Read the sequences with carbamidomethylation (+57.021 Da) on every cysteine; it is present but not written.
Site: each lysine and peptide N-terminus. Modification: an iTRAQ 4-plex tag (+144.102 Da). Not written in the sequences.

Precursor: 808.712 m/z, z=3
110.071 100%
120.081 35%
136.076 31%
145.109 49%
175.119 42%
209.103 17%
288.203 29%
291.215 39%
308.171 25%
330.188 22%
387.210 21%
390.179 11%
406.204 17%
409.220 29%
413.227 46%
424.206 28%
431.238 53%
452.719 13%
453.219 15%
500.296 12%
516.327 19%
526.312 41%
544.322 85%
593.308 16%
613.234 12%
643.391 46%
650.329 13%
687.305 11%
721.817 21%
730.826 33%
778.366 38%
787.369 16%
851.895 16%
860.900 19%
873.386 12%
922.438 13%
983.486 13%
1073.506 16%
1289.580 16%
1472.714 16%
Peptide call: not identified
Neutral mass: 2423.114 Da

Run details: Taxonomy: Mus musculus. Sample conditions: material: sperm; itraq mix: Cmtm4 knockout and wild type. The proteins had been digested by trypsin. MS/MS acquired on Q Exactive.